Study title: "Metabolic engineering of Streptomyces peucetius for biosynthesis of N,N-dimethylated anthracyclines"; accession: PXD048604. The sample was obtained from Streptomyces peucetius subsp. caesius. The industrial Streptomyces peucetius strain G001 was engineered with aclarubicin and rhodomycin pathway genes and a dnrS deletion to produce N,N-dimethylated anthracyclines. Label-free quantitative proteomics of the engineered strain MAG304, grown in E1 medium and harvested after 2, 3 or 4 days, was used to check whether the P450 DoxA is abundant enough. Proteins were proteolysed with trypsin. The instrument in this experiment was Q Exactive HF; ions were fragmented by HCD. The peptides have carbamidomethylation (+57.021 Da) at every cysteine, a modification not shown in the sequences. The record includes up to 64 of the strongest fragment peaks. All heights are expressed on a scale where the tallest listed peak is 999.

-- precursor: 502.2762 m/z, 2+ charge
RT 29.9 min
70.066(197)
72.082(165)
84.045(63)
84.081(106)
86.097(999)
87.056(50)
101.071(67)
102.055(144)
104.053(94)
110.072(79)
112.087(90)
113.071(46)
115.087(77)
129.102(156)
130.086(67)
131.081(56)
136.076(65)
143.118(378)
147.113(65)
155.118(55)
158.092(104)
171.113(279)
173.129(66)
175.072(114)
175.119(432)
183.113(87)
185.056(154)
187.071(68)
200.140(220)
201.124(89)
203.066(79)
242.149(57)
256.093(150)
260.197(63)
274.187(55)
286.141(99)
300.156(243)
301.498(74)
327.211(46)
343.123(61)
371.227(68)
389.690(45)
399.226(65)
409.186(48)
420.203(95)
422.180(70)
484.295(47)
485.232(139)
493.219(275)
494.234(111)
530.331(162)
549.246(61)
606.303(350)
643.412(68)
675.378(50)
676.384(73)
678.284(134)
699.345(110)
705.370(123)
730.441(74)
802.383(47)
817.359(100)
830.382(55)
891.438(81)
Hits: {"DSASIAAQIK": "99%"}
Mods: none
Molecular formula: C42H74N12O16
Calculated monoisotopic mass: 1002.5346 Da
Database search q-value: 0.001
Protein: FAD-binding protein (OGH68_27955, A0ABY6IGU8)
Location: 134-143
Taxon: Streptomyces peucetius
Precursor neutral mass: 1002.538 Da
Ion assignments: immonium L/I = 86.097; y5 = 530.331; y1-H2O = 129.102; b2-H2O = 185.056; b3-H2O = 256.093; a2 = 175.072; immonium K-NH3 = 84.081; b2 = 203.066; y7 = 730.441; y3-NH3 = 371.227; y6 = 643.412; y1-NH3 = 130.086; immonium Q = 101.071; y1 = 147.113; immonium Q-NH3 = 84.045; y2 = 260.197; b4-H2O = 343.123
Probably mixed in: LGEVLASCR/2 at m/z 502.77, with b2 = 171.113; y1 = 175.119; b3 = 300.156; b4 = 399.226; y3 = 422.180; y4 = 493.219; y5 = 606.303; y6 = 705.370; y8 = 891.438